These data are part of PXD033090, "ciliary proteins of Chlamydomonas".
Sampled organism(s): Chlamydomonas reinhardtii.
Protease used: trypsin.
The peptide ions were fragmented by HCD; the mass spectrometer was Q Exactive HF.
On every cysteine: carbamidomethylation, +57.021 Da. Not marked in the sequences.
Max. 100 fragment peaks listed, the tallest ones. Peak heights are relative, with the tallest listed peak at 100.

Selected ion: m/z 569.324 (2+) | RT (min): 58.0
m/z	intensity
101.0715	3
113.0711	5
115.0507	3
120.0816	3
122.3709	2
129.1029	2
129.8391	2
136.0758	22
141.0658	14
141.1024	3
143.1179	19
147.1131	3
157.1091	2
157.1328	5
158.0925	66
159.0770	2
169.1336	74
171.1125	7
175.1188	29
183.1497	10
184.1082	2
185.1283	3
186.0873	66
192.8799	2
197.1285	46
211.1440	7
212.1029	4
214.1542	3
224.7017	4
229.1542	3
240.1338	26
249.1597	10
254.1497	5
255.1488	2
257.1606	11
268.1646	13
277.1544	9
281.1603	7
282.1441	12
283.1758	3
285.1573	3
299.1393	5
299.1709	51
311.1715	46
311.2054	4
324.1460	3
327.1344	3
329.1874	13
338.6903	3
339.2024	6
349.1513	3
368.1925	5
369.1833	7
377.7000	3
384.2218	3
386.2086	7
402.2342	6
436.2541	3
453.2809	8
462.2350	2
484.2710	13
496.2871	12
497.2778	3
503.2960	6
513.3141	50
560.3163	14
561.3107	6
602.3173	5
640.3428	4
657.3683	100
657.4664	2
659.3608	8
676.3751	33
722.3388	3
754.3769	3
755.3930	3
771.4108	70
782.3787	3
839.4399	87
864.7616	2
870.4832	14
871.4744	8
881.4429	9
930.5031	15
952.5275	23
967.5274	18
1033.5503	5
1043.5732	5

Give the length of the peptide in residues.
It contains 12 residues.

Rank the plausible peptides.
GLPVNPGGGTLR
Certainty: near certain, 99%

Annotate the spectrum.
143.1179,a2
157.1091,y1-H2O
158.0925,y1-NH3
171.1125,b2
175.1188,y1
212.1029,int PGG
268.1646,b3
311.1715,int PVN
329.1874,y7 2+
368.1925,int VNPG
377.7000,y8-NH3 2+
386.2086,y8 2+
484.2710,y10 2+
503.2960,y5
560.3163,y6
561.3107,b6-NH3
640.3428,y7-NH3
657.3683,y7
754.3769,y8-NH3
771.4108,y8
870.4832,y9
967.5274,y10
Another precursor seems to contribute: NAIYYPAAVR/2 at m/z 569.31, with b2 186.0873, b3 299.1709, b4 462.2350, y5 513.3141, y6 676.3751, y7 839.4399, y8 952.5275